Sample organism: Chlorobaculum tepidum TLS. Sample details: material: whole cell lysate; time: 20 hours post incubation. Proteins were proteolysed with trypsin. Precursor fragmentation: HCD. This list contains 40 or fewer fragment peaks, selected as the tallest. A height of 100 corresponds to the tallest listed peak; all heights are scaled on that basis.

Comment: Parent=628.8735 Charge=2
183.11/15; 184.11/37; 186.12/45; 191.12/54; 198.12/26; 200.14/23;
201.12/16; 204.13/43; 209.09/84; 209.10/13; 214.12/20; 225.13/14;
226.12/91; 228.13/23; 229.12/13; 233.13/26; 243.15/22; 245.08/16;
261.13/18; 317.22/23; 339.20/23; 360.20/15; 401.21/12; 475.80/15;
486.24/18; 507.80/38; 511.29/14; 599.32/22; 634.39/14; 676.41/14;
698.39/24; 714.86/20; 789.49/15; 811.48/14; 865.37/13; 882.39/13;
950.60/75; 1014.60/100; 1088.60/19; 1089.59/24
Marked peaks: 204.13: y2 +GK; 317.22: y3 +L; 676.41: y6 +M[+15.9949]LV; 789.49: y7 +I; 1014.60: y9 +PQ; 507.80: y9 2+; 243.15: b2 +NK; 186.12: y2-H2O; 950.60: y9-CH4SO; 475.80: y9-CH4SO 2+; 225.13: b2-H2O; 226.12: b2-NH3; 339.20: int(PQI); 360.20: int(M[+15.9949]LV); 486.24: int(PQIM[+15.9949]); 599.32: int(PQIM[+15.9949]L); 698.39: int(PQIM[+15.9949]LV)
Best hit: NKPQIM[+15.9949]LVLGK
Chance of being right: 0.99
Molecular formula: C56H101N15O15S; Calculated monoisotopic mass: 1255.7322 Da; Precursor error: +0.2 ppm; Bond coverage: 5 of 10; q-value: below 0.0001; From protein: Peptidase, M16 family (CT1548, Q8KC77); Position in protein: 919-929; Precursor neutral mass: 1255.732 Da; Residues whose order the peaks leave open: N1-K2, P3-Q4, M6-V8, G10-K11